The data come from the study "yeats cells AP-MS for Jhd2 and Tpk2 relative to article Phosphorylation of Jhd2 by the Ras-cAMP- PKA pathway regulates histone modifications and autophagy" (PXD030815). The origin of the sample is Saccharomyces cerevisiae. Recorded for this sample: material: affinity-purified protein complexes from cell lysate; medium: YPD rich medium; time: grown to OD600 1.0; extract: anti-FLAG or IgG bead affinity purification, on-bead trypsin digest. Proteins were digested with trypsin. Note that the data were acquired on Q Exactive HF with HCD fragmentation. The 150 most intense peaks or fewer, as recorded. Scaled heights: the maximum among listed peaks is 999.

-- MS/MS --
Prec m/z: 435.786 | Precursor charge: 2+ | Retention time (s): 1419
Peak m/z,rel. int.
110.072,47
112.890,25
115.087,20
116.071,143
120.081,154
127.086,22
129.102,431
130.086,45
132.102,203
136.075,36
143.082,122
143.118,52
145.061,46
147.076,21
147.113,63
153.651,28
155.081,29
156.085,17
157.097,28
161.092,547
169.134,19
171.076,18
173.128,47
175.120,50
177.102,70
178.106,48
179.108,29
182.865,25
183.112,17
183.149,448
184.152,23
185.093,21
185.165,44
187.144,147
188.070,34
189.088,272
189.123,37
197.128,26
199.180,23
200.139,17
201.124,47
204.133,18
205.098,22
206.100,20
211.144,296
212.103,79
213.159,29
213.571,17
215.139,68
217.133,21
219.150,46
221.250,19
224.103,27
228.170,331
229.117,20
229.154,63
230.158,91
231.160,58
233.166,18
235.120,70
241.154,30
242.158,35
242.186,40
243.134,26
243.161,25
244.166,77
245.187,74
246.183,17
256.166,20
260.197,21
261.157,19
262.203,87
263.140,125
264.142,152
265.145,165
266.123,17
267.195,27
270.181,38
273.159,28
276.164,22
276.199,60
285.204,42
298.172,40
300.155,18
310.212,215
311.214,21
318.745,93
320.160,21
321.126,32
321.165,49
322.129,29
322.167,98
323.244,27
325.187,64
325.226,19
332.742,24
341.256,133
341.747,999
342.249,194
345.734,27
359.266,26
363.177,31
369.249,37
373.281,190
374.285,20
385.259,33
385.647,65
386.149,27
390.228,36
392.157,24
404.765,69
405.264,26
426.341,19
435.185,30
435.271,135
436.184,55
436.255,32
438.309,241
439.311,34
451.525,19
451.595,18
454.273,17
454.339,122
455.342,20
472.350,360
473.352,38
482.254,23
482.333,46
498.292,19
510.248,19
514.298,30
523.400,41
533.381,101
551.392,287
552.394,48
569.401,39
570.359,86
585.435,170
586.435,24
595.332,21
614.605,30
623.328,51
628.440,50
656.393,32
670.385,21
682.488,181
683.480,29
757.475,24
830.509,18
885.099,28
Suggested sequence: IEGVVILK - moderate, 65%
Neutral mass: 869.557 Da
Explained peaks: y1-18 = 129.10; y1-17 = 130.09; y1 = 147.11; a2 = 215.14; y2-18 = 242.19; b2 = 243.13; y2 = 260.20; b3 = 300.16; y3 = 373.28; y3 13C = 374.29; y4-18 = 454.34; y4-18 13C = 455.34; y4 = 472.35; y4 13C = 473.35; b5 = 498.29; y6 = 628.44; y7 = 757.48